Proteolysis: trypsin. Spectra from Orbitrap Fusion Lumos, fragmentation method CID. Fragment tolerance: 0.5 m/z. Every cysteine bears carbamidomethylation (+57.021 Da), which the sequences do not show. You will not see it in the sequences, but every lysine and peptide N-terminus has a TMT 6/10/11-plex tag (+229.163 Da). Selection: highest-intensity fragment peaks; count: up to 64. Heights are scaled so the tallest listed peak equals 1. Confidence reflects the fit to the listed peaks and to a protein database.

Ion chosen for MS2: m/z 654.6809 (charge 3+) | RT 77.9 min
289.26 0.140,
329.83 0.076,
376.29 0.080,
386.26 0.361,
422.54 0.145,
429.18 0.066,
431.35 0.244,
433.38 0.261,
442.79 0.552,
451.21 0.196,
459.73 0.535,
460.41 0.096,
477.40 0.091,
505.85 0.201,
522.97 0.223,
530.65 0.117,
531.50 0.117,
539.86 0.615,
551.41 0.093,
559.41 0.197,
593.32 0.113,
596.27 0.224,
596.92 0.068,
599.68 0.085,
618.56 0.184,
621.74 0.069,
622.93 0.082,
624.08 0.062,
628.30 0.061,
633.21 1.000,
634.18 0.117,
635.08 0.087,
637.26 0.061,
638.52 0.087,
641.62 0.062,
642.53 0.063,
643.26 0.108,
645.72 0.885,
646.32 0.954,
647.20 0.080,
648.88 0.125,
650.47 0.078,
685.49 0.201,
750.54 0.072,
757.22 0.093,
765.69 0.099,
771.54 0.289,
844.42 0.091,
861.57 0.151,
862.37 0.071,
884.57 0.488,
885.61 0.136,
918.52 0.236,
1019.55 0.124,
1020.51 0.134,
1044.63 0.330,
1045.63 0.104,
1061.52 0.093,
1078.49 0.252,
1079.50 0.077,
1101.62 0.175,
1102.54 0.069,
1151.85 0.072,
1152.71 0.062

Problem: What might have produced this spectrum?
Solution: SGANVLICGPNGCGK
Posterior probability: 99%

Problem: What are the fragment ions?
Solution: 376.29: y1 +K, 433.38: y2 +G, 593.32: y3 +C, 650.47: y4 +G, 861.57: y6 +PN, 431.35: y6++, 918.52: y7 +G, 459.73: y7++, 1078.49: y8 +C, 539.86: y8++, 596.27: y9++ +I, 559.41: b4, 329.83: b5++ +V, 771.54: b6 +L, 386.26: b6++, 884.57: b7 +I, 442.79: b7++, 1044.63: b8 +C, 522.97: b8++, 1101.62: b9 +G, 551.41: b9++, 685.49: b12++ +PNG, 765.69: b13++ +C, 1061.52: y8-NH3, 750.54: y12-H2O++, 289.26: a1, 648.88: precursor-H2O+++, 862.37: y6 M+1, 885.61: b7 M+1, 1045.63: b8 M+1, 1079.50: y8 M+1, 1102.54: b9 M+1

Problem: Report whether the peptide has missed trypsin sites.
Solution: None.

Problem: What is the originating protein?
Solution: ATP-binding cassette sub-family D member 3 (ABCD3, P28288), residues 465 to 479.

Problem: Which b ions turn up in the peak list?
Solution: b4, b5, b6, b7, b8, b9, b12 and b13.